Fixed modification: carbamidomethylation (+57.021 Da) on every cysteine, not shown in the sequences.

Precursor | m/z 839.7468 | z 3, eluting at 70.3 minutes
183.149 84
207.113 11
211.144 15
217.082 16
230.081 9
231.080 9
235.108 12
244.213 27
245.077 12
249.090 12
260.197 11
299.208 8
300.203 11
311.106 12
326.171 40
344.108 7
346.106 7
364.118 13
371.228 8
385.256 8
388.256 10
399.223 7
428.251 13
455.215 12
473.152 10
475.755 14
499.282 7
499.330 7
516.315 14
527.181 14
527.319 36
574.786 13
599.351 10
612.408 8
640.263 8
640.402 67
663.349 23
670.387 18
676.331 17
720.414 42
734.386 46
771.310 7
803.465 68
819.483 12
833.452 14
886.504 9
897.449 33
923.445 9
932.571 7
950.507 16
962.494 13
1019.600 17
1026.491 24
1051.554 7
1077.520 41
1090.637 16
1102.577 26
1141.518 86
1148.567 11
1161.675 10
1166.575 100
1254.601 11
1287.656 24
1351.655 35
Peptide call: KGIEVLYM(+15.99)TDPIDEYAM(+15.99)QQLK
Probability: 0.99
Modifications: oxidation on M8 and oxidation on M17 | Formula: C111H177N25O37S2 | Bond coverage: 17 of 20 | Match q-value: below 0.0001 | Precursor neutral mass: 2516.219 Da | Order taken from the database: K1-I3, L20-K21
Interpreted peaks: b_10 = 1166.575; y_9 = 1141.518; int(PI-CO) = 183.149; b_7 = 803.465; b_6 = 640.402; y_6 = 734.386; y_9-CH4SO = 1077.520; int(DPI) = 326.171; b_5 = 527.319; y_11 = 1351.655; y_7 = 897.449; b_10-CH4SO = 1102.577; y_8 = 1026.491; y_11-CH4SO = 1287.656; y_5 = 663.349; y_6-CH4SO = 670.387; y_11++ = 676.331; int(TD) = 217.082; b_8 = 950.507; int(PI) = 211.144; b_8++ = 475.755; y_4 = 516.315; y_7-CH4SO = 833.452; int(YM(+15.99)TD) = 527.181; b_10-H2O++ = 574.786; b_4 = 428.251; int(M(+15.99)TD) = 364.118; y_8-CH4SO = 962.494; int(M(+15.99)T) = 249.090; int(YA) = 235.108; int(YM(+15.99)) = 311.106; int(DE) = 245.077; int(PIDE) = 455.215; y_2 = 260.197; b_10-H2O = 1148.567; y_10 = 1254.601; int(YA-CO) = 207.113; y_3 = 388.256; y_5-CH4SO = 599.351; int(M(+15.99)T-H2O) = 231.080; b_8-CH4SO = 886.504; y_3-NH3 = 371.228; b_3 = 299.208; a_6 = 612.408; b_9 = 1051.554; y_4-NH3 = 499.282; int(M(+15.99)TD-H2O) = 346.106; int(GIEV) = 399.223

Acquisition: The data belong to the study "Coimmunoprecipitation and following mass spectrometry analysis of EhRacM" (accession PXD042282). Species of origin: Entamoeba histolytica HM-1:IMSS. DSP crosslinking, anti-HA agarose immunoprecipitation, HA-peptide elution; SP3 cleanup, reduction/alkylation, on-bead trypsin digestion; nanoLC C18 reverse-phase, Orbitrap Fusion Lumos DDA with HCD; Mascot/Scaffold search. Sample conditions: strain: HM-1:IMSS; material: trophozoites; genotype: empty vector (pEhEx-HA mock); treatment: DSP crosslinking; medium: BIS medium; extract: anti-HA co-immunoprecipitation eluate. Protease used: trypsin. The experiment used Orbitrap Fusion Lumos as its mass spectrometer.